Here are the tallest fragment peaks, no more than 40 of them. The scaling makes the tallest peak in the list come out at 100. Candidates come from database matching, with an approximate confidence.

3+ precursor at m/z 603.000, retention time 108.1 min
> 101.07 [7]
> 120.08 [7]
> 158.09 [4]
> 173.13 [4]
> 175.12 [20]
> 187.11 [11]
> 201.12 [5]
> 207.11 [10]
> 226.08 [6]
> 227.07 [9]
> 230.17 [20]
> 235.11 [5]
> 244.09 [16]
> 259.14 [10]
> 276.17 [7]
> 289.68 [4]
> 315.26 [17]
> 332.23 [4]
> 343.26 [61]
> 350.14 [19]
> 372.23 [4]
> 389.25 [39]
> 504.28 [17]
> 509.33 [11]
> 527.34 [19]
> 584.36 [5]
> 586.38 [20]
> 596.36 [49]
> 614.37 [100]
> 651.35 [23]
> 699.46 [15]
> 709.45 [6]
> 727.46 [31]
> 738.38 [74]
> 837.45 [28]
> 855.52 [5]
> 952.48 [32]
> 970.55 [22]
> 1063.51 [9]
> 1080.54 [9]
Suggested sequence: (tmt)-LPSSLQDVSFDLTR (confident, 99%)
Monoisotopic mass: 1805.9726 Da
Share of listed intensity explained: 96%
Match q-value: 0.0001
Observed mass: 1805.978 Da
Residues whose order the peaks leave open: P2-S3
Explained peaks: 101.07: imm. Q | 120.08: imm. F | 158.09: y1-NH3+ | 173.13: internal-SL-CO | 175.12: y1+ | 187.11: internal-VS | 201.12: internal-SL | 207.11: internal-SF-CO | 230.17: intact tag | 235.11: internal-SF | 244.09: internal-QD | 259.14: y2-NH3+ | 276.17: y2+ | 315.26: a1+ | 343.26: b1+ | 350.14: internal-SFD | 372.23: y3-NH3+ | 389.25: y3+ | 504.28: y4+ | 509.33: b3-H2O+ | 527.34: b3+ | 586.38: a4+ | 596.36: b4-H2O+ | 614.37: b4+ | 651.35: y5+ | 699.46: a5+ | 709.45: b5-H2O+ | 727.46: b5+ | 738.38: y6+ | 837.45: y7+ | 855.52: b6+ | 952.48: y8+ | 970.55: b7+ | 1063.51: y9-NH3+ | 1080.54: y9+

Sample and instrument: The sample analysed here came from Desulfitobacterium hafniense DCB-2. Sample details: strain: DCB-2; material: cells; extract: OFF-Gel peptide fraction; fraction: 01. Proteins were digested with trypsin. Fragment spectra were generated by HCD and measured on Orbitrap Fusion Lumos.